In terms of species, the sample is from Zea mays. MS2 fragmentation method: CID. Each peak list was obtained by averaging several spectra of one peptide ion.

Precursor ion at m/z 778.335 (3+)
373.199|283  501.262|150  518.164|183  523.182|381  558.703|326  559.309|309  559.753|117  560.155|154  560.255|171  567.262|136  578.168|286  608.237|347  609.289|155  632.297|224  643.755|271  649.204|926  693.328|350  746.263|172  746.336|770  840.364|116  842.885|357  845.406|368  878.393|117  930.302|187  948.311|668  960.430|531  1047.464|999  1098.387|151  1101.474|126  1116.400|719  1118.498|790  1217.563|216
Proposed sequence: MDTDDAPSDPAVASDVNMQEPK
Certainty: 0.99
Modifications: none
Residues the ladder does not order: D2-D5, S8-D9, P10-A11, E20-K22
Peak identities: 373.199 y3, 501.262 y4, 632.297 y5, 746.336 y6, 845.406 y7, 960.430 y8, 1047.464 y9, 1118.498 y10, 559.753 y10 2+, 1217.563 y11, 609.289 y11 2+, 693.328 y13 2+, 842.885 y16 2+, 878.393 y17 2+, 1101.474 y21 2+, 578.168 b5, 649.204 b6, 746.263 b7, 948.311 b9, 1116.400 b11, 560.155 b5-H2O, 930.302 b9-H2O, 1098.387 b11-H2O, 567.262 internal-PSDPAV